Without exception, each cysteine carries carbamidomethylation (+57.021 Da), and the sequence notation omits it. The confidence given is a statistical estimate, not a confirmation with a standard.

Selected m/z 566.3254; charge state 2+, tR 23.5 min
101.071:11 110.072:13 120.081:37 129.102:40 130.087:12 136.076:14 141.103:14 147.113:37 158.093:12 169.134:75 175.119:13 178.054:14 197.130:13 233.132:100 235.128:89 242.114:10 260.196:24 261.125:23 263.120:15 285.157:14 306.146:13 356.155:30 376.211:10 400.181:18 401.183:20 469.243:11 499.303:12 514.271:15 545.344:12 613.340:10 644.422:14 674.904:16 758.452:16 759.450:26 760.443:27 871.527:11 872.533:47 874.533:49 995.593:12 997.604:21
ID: M[Oxidation]ILDVNAVLK
Confidence: 90%
Alternative assignments: none found
PTMs: oxidation on M1; Molecular formula: C50H90N12O15S; Mass error: -0.6 ppm; Explained intensity: 32%; Bond coverage: 4 of 9; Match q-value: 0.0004; Observed mass: 1130.636 Da; Residues the ladder does not order: M1-I2, D4-V8
Peaks accounted for: 129.102 (y1-H2O), 130.087 (y1-NH3), 147.113 (y1), 197.130 (b2-CH4SO), 233.132 (a2), 260.196 (y2), 261.125 (b2), 285.157 (int(VNA)), 400.181 (int(DVNA)), 758.452 (y7), 871.527 (y8)

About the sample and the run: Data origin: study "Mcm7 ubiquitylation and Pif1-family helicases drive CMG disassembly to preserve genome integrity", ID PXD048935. This sample is of Saccharomyces cerevisiae origin. Experimental condition: strain: W303 background; material: cell extract immunoprecipitate; time: mid S-phase; extract: IgG immunoprecipitation, gel lane cut into 40 slices. Proteolytic enzyme: trypsin. Instrument | Orbitrap Exploris 480.